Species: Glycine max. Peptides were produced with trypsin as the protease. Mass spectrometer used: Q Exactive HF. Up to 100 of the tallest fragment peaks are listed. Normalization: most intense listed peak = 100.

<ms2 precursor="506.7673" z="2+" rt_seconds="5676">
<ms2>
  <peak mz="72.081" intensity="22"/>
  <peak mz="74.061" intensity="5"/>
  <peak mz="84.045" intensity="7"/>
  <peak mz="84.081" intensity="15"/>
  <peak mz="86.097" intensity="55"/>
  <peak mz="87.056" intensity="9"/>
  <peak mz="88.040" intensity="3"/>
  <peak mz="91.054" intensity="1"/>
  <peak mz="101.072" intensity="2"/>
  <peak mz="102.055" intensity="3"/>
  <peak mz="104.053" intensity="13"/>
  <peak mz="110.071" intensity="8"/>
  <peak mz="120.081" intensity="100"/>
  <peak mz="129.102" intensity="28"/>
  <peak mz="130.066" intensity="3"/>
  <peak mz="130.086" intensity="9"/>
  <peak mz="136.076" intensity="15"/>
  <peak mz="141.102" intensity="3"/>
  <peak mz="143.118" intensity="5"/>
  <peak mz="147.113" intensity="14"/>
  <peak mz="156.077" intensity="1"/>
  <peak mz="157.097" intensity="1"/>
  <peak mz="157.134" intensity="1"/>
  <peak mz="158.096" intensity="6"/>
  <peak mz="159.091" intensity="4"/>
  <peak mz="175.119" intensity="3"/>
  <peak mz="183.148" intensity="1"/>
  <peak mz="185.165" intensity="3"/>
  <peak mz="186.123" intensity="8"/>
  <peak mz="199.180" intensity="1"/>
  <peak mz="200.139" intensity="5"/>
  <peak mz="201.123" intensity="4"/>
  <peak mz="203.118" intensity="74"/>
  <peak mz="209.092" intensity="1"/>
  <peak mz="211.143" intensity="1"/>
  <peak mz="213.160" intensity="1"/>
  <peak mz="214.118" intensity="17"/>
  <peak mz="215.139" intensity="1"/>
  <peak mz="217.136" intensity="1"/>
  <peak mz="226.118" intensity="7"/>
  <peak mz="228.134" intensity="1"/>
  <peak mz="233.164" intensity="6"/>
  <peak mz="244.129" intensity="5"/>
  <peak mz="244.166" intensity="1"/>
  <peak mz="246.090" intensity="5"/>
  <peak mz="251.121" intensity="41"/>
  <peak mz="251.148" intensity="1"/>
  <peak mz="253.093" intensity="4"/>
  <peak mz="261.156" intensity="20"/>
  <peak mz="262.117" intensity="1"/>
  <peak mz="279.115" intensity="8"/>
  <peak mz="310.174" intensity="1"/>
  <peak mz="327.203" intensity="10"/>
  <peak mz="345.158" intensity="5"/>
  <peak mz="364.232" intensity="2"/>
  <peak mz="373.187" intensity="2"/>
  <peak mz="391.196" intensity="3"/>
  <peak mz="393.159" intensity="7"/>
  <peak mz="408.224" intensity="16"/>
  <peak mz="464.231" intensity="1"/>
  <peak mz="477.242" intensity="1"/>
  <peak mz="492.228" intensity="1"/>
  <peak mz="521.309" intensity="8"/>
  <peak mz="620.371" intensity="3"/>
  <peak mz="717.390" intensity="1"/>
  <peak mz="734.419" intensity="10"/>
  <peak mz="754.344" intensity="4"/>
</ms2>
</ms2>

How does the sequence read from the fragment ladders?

The 2+ precursor ion, m/z 506.7673, has neutral mass 1011.520 Da.

Stepping through the y ions from the C-terminus, beginning from water plus a proton (19.018):
y1 147.113: +128.095 = K
y2 261.156: +114.043 = N
y3 408.224: +147.068 = F
y4 521.309: +113.085 = L/I
y5 620.371: +99.062 = V
y6 734.419: +114.048 = N
Spacing between the final y ion and MH+: 278.11 = a gap that could be D + Y, or F + M

b ions read from the N-terminal end; the starting point is a proton (1.007):
b2 279.115: +278.108 = a gap that could be D + Y, or F + M
b3 393.159: +114.044 = N
b4 492.228: +99.069 = V

So far the sequence reads {278.108}NVLFNK, with masses in place of the unread parts. I and L are not distinguished.

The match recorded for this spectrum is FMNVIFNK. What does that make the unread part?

278.108: FM, 278.109 by calculation
The whole peptide comes to 1011.521 Da, against 1011.520 measured.

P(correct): 0.99
Ions assigned: 147.113 y(1), 261.156 y(2), 408.224 y(3), 521.309 y(4), 620.371 y(5), 734.419 y(6), 279.115 b(2), 393.159 b(3), 492.228 b(4), 129.102 y(1)-H2O, 130.086 y(1)-NH3, 244.129 y(2)-NH3, 391.196 y(3)-NH3, 717.390 y(6)-NH3, 251.121 a(2), 464.231 a(4), 185.165 int VI-CO, 186.123 int NV-CO, 213.160 int VI, 214.118 int NV, 246.090 int MN, 262.117 int FN, 327.203 int NVI, 345.158 int MNV, 72.081 imm(V), 84.081 imm(K-NH3), 86.097 imm(L/I), 87.056 imm(N), 104.053 imm(M), 120.081 imm(F)